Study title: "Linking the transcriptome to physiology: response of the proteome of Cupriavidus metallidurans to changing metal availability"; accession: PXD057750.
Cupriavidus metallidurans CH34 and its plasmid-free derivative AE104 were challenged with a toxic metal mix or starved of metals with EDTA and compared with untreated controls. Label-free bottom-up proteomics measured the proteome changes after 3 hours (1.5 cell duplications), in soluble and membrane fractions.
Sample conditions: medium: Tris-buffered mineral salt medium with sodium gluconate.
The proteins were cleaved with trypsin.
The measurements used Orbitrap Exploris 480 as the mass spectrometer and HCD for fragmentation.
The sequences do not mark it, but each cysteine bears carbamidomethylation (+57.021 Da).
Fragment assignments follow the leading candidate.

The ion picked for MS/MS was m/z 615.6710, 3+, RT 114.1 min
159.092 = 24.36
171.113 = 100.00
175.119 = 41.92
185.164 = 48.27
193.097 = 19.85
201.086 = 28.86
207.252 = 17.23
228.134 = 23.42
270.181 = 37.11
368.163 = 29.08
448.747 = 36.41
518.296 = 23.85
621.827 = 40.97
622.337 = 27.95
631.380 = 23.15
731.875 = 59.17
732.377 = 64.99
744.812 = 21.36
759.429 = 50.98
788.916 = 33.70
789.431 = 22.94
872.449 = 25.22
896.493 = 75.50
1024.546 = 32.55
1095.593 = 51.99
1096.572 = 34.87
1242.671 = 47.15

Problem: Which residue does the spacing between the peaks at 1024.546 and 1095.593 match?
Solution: Observed difference: 71.047. Matching residue: alanine (A). Residue mass: 71.037.

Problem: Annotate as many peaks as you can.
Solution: 175.119 y(1) +R; 518.296 y(4) +ETL; 631.380 y(5) +L; 759.429 y(6) +Q; 896.493 y(7) +H; 448.747 y(7)(2+); 1024.546 y(8) +Q; 1095.593 y(9) +A; 1242.671 y(10) +F; 621.827 y(10)(2+); 731.875 y(12)(2+) +GY; 171.113 b(2) +GL; 270.181 b(3) +V; 368.163 internal GYF; 732.377 y(12)(2+) 13C

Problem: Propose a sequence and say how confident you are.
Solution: GLVIGYFAQHQLETLR (very strong, 99%)

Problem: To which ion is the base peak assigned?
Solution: Ion b(2) is the peak at m/z 171.113: the first 2 residues (GL), charge 1+.